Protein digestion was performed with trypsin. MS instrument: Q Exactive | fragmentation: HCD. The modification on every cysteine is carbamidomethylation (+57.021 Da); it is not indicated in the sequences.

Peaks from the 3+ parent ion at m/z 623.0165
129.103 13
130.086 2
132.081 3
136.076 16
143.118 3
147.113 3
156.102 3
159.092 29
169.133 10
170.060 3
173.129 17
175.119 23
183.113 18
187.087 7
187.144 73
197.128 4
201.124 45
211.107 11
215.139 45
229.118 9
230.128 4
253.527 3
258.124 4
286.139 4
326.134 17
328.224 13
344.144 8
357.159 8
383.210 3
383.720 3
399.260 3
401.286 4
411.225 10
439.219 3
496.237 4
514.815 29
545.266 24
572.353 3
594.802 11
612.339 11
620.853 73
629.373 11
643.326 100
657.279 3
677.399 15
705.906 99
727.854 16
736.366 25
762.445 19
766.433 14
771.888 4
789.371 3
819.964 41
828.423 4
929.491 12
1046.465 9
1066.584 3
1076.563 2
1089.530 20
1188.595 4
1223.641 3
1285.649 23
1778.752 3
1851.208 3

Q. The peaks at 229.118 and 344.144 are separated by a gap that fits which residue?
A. It works out to 115.026, which fits aspartate (D) (residue mass 115.027).

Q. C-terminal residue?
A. That is arginine (R).

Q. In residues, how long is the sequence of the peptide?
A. Residues: 17.

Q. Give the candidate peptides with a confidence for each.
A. EVDIGIPDATGRLEILR - 0.99

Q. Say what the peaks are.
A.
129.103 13 unassigned
130.086 2 unassigned
132.081 3 unassigned
136.076 16 unassigned
143.118 3 unassigned
147.113 3 unassigned
156.102 3 unassigned
159.092 29 unassigned
169.133 10 unassigned
170.060 3 unassigned
173.129 17 unassigned
175.119 23 y1
183.113 18 unassigned
187.087 7 unassigned
187.144 73 unassigned
197.128 4 unassigned
201.124 45 a2
211.107 11 b2-H2O
215.139 45 unassigned
229.118 9 b2
230.128 4 unassigned
253.527 3 unassigned
258.124 4 unassigned
286.139 4 internal DIG
326.134 17 b3-H2O
328.224 13 unassigned
344.144 8 b3
357.159 8 unassigned
383.210 3 unassigned
383.720 3 unassigned
399.260 3 unassigned
401.286 4 y3
411.225 10 unassigned
439.219 3 b4-H2O
496.237 4 b5-H2O
514.815 29 y9(2+)
545.266 24 unassigned
572.353 3 unassigned
594.802 11 unassigned
612.339 11 y11-NH3(2+)
620.853 73 y11(2+)
629.373 11 unassigned
643.326 100 unassigned
657.279 3 unassigned
677.399 15 y12(2+)
705.906 99 y13(2+)
727.854 16 unassigned
736.366 25 unassigned
762.445 19 y14(2+)
766.433 14 unassigned
771.888 4 unassigned
789.371 3 unassigned
819.964 41 y15(2+)
828.423 4 unassigned
929.491 12 unassigned
1046.465 9 unassigned
1066.584 3 unassigned
1076.563 2 unassigned
1089.530 20 unassigned
1188.595 4 unassigned
1223.641 3 unassigned
1285.649 23 unassigned
1778.752 3 unassigned
1851.208 3 unassigned